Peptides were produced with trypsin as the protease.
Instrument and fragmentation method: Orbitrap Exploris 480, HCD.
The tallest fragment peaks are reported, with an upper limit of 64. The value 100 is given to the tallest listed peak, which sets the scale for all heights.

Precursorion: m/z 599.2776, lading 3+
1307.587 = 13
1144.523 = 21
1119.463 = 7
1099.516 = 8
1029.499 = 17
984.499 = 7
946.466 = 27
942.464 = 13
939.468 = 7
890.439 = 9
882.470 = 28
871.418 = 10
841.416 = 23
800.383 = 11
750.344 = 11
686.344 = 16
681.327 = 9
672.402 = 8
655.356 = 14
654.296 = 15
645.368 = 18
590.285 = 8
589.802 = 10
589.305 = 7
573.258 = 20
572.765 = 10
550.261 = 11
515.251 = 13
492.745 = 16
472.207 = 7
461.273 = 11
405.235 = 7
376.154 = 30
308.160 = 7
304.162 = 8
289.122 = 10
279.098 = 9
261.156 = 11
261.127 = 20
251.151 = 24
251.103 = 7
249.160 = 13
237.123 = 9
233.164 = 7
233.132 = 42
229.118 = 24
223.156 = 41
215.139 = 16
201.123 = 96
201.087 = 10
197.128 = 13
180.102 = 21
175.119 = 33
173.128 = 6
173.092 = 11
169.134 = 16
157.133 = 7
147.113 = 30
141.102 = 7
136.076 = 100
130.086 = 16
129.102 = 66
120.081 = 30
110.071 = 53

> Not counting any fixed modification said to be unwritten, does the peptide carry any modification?
Yes, the following: oxidation on M3.

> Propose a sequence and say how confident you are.
DIM(ox)IYDSTGEGHSLNK
Est. probability: 99%
Other candidates: none found

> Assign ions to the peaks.
ion	m/z
imm(Y)	136.076
a2	201.123
y1-H2O	129.102
imm(H)	110.071
internal IM(ox)-CO	233.132
b3	376.154
y1	147.113
b2	229.118
y8	841.416
y11	1144.523
internal IM(ox)	261.127
y10	1029.499
y1-NH3	130.086
y12++	654.296
y6	655.356
y12	1307.587
y10++	515.251
y9	942.464
y4	461.273
y2	261.156
y11++	572.765
internal YD	279.098
internal YD-CO	251.103

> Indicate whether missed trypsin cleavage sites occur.
None present.

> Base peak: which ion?
The ion at m/z 136.076 is imm(Y), corresponding to the immonium ion of tyrosine.

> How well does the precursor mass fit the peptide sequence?
The error is +0.9 ppm, given a calculated m/z of 599.2771.

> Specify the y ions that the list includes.
y1, y2, y4, y6, y8, y9, y10, y11 and y12.